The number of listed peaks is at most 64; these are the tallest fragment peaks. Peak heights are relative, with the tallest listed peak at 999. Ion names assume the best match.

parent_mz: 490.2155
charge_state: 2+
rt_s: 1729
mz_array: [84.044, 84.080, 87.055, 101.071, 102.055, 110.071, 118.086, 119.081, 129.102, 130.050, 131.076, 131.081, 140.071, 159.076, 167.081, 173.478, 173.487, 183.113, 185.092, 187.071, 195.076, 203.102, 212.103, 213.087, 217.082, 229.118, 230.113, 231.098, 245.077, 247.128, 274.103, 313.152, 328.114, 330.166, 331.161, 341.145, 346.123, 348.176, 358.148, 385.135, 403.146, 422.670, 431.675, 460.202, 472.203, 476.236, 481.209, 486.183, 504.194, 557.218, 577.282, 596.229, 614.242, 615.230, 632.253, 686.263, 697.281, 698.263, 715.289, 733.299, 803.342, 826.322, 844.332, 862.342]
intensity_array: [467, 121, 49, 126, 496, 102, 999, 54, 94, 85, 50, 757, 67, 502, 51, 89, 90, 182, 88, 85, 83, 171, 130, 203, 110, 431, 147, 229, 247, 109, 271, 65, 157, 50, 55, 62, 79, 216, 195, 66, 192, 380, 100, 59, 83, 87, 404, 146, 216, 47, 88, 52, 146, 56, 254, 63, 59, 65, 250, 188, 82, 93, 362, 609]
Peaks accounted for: 118.086 y1+ +V; 247.128 y2+ +E; 348.176 y3+ +T; 476.236 y4+ +Q; 577.282 y5+ +T; 159.076 b2+ +SA; 274.103 b3+ +D; 403.146 b4+ +E; 504.194 b5+ +T; 632.253 b6+ +Q; 733.299 b7+ +T; 862.342 b8+ +E; 229.118 y2-H2O+; 330.166 y3-H2O+; 803.342 y7-H2O+; 385.135 b4-H2O+; 486.183 b5-H2O+; 614.242 b6-H2O+; 615.230 b6-NH3+; 715.289 b7-H2O+; 844.332 b8-H2O+; 131.081 a2+; 481.209 parent-H2O++; 187.071 internal AD; 203.102 internal ET-CO; 212.103 internal TQ-H2O; 213.087 internal ET-H2O; 217.082 internal DE-CO; 230.113 internal TQ; 231.098 internal ET; 245.077 internal DE; 313.152 internal TQT-H2O; 328.114 internal DET-H2O; 331.161 internal TQT; 346.123 internal DET; 460.202 internal ETQT; 84.044 E-H2O immonium; 101.071 Q immonium; 102.055 E immonium
Top candidate: SADETQTEV
Posterior probability: 0.99
Mods: none; Monoisotopic mass: 978.4142 Da; Intensity explained: 79%; Bond coverage: 7 of 8; Protein: Histone-lysine N-methyltransferase NSD2 (NSD2, O96028); Order not fixed by the main ion series: S1-A2

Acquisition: The sample derives from Homo sapiens. Data were acquired on peptides that had not been treated with a protease. Spectra from Orbitrap Fusion, fragmentation method HCD.